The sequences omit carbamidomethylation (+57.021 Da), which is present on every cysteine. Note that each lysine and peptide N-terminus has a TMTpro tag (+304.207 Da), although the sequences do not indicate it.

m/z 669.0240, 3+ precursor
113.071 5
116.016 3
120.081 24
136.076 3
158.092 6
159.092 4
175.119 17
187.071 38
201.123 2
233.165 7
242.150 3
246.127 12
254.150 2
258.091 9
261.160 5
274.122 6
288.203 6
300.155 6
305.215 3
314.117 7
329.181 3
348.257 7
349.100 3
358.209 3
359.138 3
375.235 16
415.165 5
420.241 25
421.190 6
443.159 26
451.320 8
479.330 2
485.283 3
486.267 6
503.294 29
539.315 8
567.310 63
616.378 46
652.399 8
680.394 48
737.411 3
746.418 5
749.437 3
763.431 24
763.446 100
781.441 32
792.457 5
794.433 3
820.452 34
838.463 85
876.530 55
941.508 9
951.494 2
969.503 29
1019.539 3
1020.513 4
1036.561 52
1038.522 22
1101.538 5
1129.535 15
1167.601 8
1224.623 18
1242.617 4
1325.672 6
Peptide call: DFLTGMCLFLQSLR (99%)
PTMs: only the fixed ones | Calculated monoisotopic mass: 2004.0497 Da | Matched intensity: 83% | Protein's organism: Rattus norvegicus | Stretches of unproven order: none
Assignments:
ion	m/z
y1	175.119
y2	288.203
y3	375.235
y4	503.294
y5	616.378
y6	763.446
y7	876.530
y8	1036.561
y9	1167.601
y10	1224.623
y11	1325.672
b1	420.241
b2	567.310
b3	680.394
b4	781.441
b5	838.463
b6	969.503
b7	1129.535
b8	1242.617
y1-NH3	158.092
y3-NH3	358.209
y4-H2O	485.283
y4-NH3	486.267
y6-NH3	746.418
y8-NH3	1019.539
b4-H2O	763.431
b5-H2O	820.452
b6-H2O	951.494
a2	539.315
a3	652.399
a6	941.508
a7	1101.538
int. SL	201.123
int. FL-CO	233.165
int. LQ	242.150
int. CL-CO	246.127
int. FL	261.160
int. CL	274.122
int. LQS	329.181
int. GMC	349.100
int. CLF	421.190
imm(F)	120.081
whole tag	305.215

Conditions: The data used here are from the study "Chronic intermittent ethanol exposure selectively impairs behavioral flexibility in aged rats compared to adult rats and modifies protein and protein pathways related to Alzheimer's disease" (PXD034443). The biological material was derived from Rattus norvegicus. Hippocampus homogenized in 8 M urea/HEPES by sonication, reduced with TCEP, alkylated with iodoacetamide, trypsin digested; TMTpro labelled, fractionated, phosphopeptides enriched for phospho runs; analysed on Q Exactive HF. Sample conditions: material: hippocampus; time: aged (70 weeks old at start); tmt mix: ethanol gavage and water gavage rats; fraction: 8. Protease for the digest: trypsin. The measurements were made on Q Exactive HF.